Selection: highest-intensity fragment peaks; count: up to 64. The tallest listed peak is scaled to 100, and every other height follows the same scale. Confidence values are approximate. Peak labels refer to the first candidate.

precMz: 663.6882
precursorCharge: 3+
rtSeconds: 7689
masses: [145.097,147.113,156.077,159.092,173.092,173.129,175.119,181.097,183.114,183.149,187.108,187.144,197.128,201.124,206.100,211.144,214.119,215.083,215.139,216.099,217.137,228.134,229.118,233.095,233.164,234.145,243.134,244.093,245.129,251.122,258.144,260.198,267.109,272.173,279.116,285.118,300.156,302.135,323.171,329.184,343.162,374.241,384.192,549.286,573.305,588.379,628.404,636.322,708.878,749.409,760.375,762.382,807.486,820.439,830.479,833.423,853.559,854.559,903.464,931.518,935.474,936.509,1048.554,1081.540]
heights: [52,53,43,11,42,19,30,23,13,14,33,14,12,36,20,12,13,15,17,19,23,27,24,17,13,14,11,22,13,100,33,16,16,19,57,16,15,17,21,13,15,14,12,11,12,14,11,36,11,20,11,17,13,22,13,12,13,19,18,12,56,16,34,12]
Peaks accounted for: 147.113 is y1; 260.198 is y2; 588.379 is y6; 830.479 is y8; 931.518 is y9; 708.878 is y13++; 233.095 is b2; 573.305 is b5; 820.439 is y15-H2O++; 215.083 is b2-H2O; 749.409 is b7-H2O
Peptide: MTVQLPPQYTNQGSLALK
Certainty: fairly confident
PTMs: none
Formula: C88H145N23O27S
Theoretical neutral mass: 1988.0401 Da
Precursor mass error: +1.3 ppm
Matched intensity: 15%
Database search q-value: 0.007
Observed mass: 1988.043 Da
Order not shown by the fragments: M1-T2, V3-L5, P6-Y9, N11-Q12, G13-A16

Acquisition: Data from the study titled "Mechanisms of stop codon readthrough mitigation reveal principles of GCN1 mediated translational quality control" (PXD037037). The study covers Caenorhabditis elegans and Homo sapiens. The enzyme used for digestion was trypsin. Acquisition: HCD on Q Exactive HF.